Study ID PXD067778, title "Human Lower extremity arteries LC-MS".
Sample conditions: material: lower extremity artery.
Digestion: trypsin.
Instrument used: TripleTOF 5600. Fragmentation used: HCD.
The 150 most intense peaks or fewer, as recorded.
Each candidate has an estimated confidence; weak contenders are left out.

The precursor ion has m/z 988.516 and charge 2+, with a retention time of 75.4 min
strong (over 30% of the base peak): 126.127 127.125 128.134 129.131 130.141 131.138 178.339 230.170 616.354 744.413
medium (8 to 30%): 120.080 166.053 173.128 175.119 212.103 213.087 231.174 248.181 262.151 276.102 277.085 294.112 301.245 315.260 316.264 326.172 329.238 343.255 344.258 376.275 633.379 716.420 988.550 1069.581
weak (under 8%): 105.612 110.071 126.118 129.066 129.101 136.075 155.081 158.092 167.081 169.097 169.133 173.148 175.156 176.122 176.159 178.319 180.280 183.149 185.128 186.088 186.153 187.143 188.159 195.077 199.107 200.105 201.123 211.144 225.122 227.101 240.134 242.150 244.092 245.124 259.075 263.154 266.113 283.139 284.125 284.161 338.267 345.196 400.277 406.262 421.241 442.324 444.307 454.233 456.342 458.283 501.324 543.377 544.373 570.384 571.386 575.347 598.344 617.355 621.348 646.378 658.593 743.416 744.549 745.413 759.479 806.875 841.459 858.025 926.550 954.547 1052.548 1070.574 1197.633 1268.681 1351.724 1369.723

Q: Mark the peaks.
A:
| m/z | ion |
|---|---|
| 166.053 | y1 |
| 294.112 | y2 |
| 343.255 | b1 |
| 400.277 | b2 |
| 501.324 | b3 |
| 616.354 | b4 |
| 744.413 | b5 |
| 841.459 | b6 |
| 954.547 | b7 |
| 1069.581 | b8 |
| 1197.633 | b9 |
| 1268.681 | b10 |
| 1369.723 | b11 |
| 276.102 | y2-H2O |
| 277.085 | y2-NH3 |
| 598.344 | b4-H2O |
| 1052.548 | b8-NH3 |
| 1351.724 | b11-H2O |
| 315.260 | a1 |
| 716.420 | a5 |
| 926.550 | a7 |
| 326.172 | int. PLD |
| 454.233 | int. DQPL |
| 230.170 | whole tag |
| 126.118 | reporter |
| 126.127 | reporter |
| 127.125 | reporter |
| 128.134 | reporter |
| 129.131 | reporter |
| 130.141 | reporter |
| 131.138 | reporter |
| 231.174 | whole tag iso1 |
| 316.264 | a1 iso1 |
| 344.258 | b1 iso1 |
| 617.355 | b4 iso1 |
| 745.413 | b5 iso1 |

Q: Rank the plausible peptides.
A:
  [TMT6plex]-LGTDQPLDQATISLQM[Oxidation] [very strong, 99%]

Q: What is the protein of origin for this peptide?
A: Calponin-1 (CNN1, P51911), residues 193 to 208.

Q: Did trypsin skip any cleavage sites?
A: The peptide contains none.

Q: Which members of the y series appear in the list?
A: y1 and y2.